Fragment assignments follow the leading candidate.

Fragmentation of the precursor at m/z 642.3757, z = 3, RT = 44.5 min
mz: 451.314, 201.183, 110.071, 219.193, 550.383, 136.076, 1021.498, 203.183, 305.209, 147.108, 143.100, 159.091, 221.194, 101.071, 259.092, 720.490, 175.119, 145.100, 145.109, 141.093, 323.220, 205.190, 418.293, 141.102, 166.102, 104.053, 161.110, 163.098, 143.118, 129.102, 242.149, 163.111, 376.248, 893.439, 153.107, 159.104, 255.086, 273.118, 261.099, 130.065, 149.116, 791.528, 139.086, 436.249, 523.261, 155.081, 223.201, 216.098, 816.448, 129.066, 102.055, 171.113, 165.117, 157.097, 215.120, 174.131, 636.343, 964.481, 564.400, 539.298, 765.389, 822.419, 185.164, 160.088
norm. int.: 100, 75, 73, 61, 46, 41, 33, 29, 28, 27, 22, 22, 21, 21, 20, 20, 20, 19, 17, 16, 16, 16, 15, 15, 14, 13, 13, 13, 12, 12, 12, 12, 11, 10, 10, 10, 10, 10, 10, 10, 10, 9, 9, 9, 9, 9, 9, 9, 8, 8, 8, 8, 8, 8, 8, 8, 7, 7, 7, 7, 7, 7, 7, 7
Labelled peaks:
- 102.055: imm E
- 110.071: imm H
- 216.098: b2
- 242.149: internal AGI
- 305.209: whole tag
- 451.314: y1
- 523.261: b5
- 550.383: y2
- 636.343: b6
- 720.490: y4
- 765.389: b7
- 791.528: y5
- 822.419: b8
- 893.439: b9
- 964.481: b10
- 1021.498: b11
Peptide candidates:
1. TNIGHLEGAAGIAGLVK(+304.21): 99%
Modified residues: an iTRAQ 8-plex tag on K17
Chemical formula: C78[13C]7H145N24[15N]O25
Bond coverage: 12 of 16
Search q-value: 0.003
Neutral mass: 1924.105 Da
Order not shown by the fragments: T1-N2, I3-H5, G14-L15

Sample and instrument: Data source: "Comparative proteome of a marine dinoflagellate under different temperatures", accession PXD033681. This sample is of Prorocentrum donghaiense origin. Recorded for this sample: material: cells; medium: K medium in filtered seawater (30 psu); itraq mix: 19, 22, 25 and 28 °C, two biological replicates each. Peptides were produced with trypsin as the protease. The instrument in this experiment was Q Exactive; ions were fragmented by HCD.